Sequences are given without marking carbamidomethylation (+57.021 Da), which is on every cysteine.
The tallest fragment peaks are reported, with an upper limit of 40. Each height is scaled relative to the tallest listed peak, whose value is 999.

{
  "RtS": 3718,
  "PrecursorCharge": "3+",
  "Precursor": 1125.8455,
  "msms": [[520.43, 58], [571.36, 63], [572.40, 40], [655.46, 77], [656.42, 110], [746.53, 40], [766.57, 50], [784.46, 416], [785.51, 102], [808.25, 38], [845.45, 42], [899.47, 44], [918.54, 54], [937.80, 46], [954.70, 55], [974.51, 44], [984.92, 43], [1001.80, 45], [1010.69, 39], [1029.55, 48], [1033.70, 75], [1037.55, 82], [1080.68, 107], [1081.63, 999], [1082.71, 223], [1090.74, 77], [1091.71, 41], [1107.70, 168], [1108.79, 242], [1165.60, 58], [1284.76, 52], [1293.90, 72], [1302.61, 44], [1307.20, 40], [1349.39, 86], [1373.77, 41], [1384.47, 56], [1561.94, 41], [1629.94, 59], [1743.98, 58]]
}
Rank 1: VYEQAAQQQQQAQGANAGQNNDSTVEDAEFK[+8.0142]
How sure: 90%
PTMs: a heavy SILAC label on K31
Formula: C132[13C]6H211N41[15N]2O56
Theoretical neutral mass: 3374.5127 Da
Backbone bonds with an ion: 12 of 30
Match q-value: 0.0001
Protein's organism: Staphylococcus aureus
Observed mass: 3374.515 Da
Order not shown by the fragments: V1-Q4, A5-Q7, Q13-A15, G18-D22, S23-T24, E26-K31
Ion assignments: 520.43: b4; 746.53: y6; 845.45: y7; 918.54: b8; 1033.70: y9; 1037.55: y20 2+; 1165.60: y22 2+; 1293.90: y24 2+; 1302.61: b11; 1373.77: b12; 1384.47: y26-H2O 2+; 1561.94: y14; 1629.94: b15; 1743.98: b16

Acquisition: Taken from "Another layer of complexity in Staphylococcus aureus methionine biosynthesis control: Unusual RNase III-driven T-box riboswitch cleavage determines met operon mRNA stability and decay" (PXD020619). Species: Staphylococcus aureus subsp. aureus str. Newman. Enzymatic digestion was performed using trypsin. Fragmentation mode: CID. Fragment tolerance: 0.5 m/z.